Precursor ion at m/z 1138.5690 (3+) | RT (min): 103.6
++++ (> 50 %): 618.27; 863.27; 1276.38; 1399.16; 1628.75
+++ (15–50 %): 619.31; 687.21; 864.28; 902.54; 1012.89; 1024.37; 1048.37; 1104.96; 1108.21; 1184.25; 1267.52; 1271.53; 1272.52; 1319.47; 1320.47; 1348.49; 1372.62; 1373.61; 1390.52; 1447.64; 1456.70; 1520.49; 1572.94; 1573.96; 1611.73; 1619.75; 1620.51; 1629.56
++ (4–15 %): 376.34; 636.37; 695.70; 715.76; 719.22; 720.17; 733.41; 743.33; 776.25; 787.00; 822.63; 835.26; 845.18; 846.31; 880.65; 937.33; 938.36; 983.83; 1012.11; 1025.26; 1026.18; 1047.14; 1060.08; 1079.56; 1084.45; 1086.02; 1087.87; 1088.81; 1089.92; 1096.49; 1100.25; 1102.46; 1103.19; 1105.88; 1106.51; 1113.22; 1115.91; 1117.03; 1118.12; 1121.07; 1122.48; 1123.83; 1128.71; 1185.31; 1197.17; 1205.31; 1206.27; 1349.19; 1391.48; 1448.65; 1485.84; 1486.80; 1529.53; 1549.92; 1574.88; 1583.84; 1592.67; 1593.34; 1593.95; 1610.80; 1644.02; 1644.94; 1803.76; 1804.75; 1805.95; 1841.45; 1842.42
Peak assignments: 733.41: y2 +K[TMT6plex]K[TMT6plex]; 1271.53: y7; 636.37: y7++; 1372.62: y8 +T; 1485.84: y9 +L; 743.33: y9++; 787.00: y10++ +S; 822.63: y11++ +A; 1803.76: y12 +C[Carbamidomethyl]; 902.54: y12++; 983.83: y13++ +Y; 1048.37: y15++ +AG; 1104.96: y16++ +N; 1184.25: y18++ +SA; 1276.38: y20++ +PS; 1348.49: y22++ +GS; 1399.16: y23++ +T; 618.27: b3 +[TMT6plex]-SWD; 719.22: b4 +T; 776.25: b5 +G; 863.27: b6 +S; 1205.31: b10; 1319.47: b11 +N; 1390.52: b12 +A; 1447.64: b13 +G; 1115.91: b20++; 1592.67: b14-H2O; 835.26: a6; 845.18: b6-H2O or y20-H2O+++; 619.31: b3 M+1; 864.28: b6 M+1; 1206.27: b10 M+1; 1272.52: y7 M+1; 1373.61: y8 M+1; 1391.48: b12 M+1; 1448.65: b13 M+1; 1486.80: y9 M+1; 1804.75: y12 M+1
Matches:
* [TMT6plex]-SWDTGSPSSANAGYC[Carbamidomethyl]ASLTSC[Carbamidomethyl]SGFK[TMT6plex]K[TMT6plex] (prob. 90%)
Mods: a TMT 6/10/11-plex tag on the N-terminus, carbamidomethylation on C15, carbamidomethylation on C21, a TMT 6/10/11-plex tag on K25 and a TMT 6/10/11-plex tag on K26
Intensity explained: 52%
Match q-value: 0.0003
Protein: Lithostathine-1-beta (REG1B, P48304)
Protein positions: 123-148
Measured neutral mass: 3412.685 Da
Order not shown by the fragments: S1-D3, P7-S8, S9-A10, C21-F24

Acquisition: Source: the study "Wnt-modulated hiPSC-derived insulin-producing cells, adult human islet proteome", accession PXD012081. Organism of origin: Homo sapiens. Conditions of this sample: run type: fraction series; material: hiPSC-derived pancreatic endocrine cells and adult pancreatic islets (mixed in TMT pool); extract: basic pH reversed-phase peptide fraction. The sample was digested using trypsin. Fragmentation by CID; spectra measured on Orbitrap Fusion. MS2 resolution: low (0.5 m/z tolerance).